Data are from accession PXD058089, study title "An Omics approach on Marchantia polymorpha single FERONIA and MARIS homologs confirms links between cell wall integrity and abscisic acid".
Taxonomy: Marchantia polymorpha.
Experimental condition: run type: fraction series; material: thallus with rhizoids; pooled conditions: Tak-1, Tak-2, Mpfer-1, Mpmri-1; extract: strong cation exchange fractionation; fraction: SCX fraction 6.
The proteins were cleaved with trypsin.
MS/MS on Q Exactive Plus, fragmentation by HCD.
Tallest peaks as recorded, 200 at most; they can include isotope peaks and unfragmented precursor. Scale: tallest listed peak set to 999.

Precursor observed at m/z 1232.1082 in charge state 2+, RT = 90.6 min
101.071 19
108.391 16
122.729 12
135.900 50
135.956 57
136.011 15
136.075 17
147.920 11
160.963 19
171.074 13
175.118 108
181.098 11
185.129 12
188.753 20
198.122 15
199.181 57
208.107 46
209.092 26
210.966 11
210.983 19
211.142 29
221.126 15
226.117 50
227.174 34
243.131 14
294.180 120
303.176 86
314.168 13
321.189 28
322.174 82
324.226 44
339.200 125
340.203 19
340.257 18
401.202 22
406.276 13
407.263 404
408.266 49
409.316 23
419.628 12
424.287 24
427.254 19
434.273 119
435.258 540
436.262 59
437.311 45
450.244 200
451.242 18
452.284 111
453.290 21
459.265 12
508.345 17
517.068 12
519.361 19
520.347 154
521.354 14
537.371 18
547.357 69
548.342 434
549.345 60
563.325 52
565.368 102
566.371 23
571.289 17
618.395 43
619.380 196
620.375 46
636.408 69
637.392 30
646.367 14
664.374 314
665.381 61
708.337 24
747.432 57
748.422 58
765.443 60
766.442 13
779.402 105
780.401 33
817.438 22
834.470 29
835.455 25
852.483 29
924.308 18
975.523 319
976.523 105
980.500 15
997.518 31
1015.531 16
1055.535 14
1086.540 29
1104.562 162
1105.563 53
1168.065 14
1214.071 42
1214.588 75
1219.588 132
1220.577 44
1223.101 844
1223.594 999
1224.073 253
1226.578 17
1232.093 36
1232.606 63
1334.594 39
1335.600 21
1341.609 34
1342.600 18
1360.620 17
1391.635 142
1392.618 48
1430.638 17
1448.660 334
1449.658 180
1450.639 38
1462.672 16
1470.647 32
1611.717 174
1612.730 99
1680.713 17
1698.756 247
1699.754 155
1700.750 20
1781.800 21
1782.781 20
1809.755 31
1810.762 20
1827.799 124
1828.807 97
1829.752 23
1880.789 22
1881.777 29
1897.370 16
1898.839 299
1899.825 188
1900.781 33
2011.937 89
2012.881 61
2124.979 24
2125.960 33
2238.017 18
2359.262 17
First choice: QPLLIAESYGGDDEPVDTIFQR (99%)
Molecular formula: C109H167N27O38 | Explained intensity: 76% | Cleavages seen: 19 of 21 | From protein: Flavodoxin-like domain-containing protein (AXG93_4461s1430, A0A176WRJ6) | Precursor neutral mass: 2462.202 Da
Ion assignments: 175.12 = y1, 303.18 = y2, 450.24 = y3, 563.33 = y4, 664.37 = y5, 779.40 = y6, 975.52 = y8, 1104.56 = y9, 1219.59 = y10, 1391.64 = y12, 1448.66 = y13, 1611.72 = y14, 1698.76 = y15, 1827.80 = y16, 1898.84 = y17, 2124.98 = y19, 1168.07 = y21^2+, 226.12 = b2, 339.20 = b3, 452.28 = b4, 565.37 = b5, 636.41 = b6, 765.44 = b7, 852.48 = b8, 1015.53 = b9, 646.37 = y5-18, 1430.64 = y13-18, 208.11 = b2-18, 209.09 = b2-17, 321.19 = b3-18, 322.17 = b3-17, 434.27 = b4-18, 435.26 = b4-17, 547.36 = b5-18, 548.34 = b5-17, 618.40 = b6-18, 619.38 = b6-17, 747.43 = b7-18, 748.42 = b7-17, 834.47 = b8-18, 835.46 = b8-17, 1055.54 = b10-17, 1781.80 = b17-18, 1782.78 = b17-17, 101.07 = a1, 198.12 = a2, 424.29 = a4, 537.37 = a5, 1223.10 = precursor-18^2+, 1232.09 = precursor^2+, 185.13 = internal IA, 199.18 = internal LL-28, 211.14 = internal PL, 227.17 = internal LL, 314.17 = internal IAE, 324.23 = internal PLL, 340.26 = internal LLI, 401.20 = internal IAES, 427.25 = internal LIAE, 437.31 = internal PLLI, 508.35 = internal PLLIA, 637.39 = internal PLLIAE, 136.08 = imm(Y), 340.20 = b3 13C, 436.26 = b4-17 13C, 453.29 = b4 13C, 549.35 = b5-17 13C, 566.37 = b5 13C, 665.38 = y5 13C, 766.44 = b7 13C, 780.40 = y6 13C, 976.52 = y8 13C, 1105.56 = y9 13C, 1223.59 = precursor-18^2+ 13C, 1449.66 = y13 13C, 1612.73 = y14 13C, 1699.75 = y15 13C, 1700.75 = y15 13C2, 1828.81 = y16 13C